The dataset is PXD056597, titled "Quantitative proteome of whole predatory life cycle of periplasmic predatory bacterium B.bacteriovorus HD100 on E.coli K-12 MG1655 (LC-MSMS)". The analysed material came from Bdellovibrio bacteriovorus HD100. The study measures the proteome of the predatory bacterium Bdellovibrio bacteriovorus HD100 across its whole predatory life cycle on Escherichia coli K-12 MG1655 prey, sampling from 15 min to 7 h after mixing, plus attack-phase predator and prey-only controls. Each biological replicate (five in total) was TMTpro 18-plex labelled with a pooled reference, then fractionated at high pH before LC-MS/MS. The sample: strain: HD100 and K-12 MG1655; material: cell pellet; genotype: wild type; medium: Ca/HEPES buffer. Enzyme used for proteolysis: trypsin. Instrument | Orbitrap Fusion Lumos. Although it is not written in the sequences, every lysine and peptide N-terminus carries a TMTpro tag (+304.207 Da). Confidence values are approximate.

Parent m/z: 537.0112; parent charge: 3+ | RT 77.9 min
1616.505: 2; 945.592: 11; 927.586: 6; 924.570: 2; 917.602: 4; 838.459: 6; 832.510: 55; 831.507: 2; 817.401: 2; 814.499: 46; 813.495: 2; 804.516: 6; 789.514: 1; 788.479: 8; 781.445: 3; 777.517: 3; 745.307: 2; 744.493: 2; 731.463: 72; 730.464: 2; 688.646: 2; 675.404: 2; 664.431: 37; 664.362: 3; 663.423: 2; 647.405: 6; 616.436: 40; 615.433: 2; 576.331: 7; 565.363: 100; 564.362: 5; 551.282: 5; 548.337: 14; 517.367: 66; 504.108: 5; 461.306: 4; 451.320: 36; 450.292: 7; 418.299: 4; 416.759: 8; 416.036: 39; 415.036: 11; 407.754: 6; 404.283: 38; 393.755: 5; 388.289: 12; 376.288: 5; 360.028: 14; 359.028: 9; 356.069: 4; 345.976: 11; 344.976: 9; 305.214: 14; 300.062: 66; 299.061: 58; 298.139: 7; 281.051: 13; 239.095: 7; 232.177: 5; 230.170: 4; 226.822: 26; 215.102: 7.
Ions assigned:
215.102,internal VD
305.214,tag ion
376.288,a1+
404.283,b1+
451.320,y1+
517.367,b2+
548.337,y2-NH3+
565.363,y2+
616.436,b3+
647.405,y3-NH3+
664.431,y3+
731.463,b4+
777.517,y4+
804.516,a5+
814.499,b5-H2O+
832.510,b5+
917.602,a6+
927.586,b6-H2O+
945.592,b6+
Putative peptide: VIVDTLVNK
Conf.: 0.99
Other candidates: -
PTMs: only the fixed ones; Calculated monoisotopic mass: 1608.0107 Da; Matched intensity: 59%; Bond coverage: 8 of 8; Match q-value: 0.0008; From protein: Protein translocase subunit SecD (secD, Q6MKZ2); Protein's organism: Bdellovibrio bacteriovorus; Neutral mass: 1608.012 Da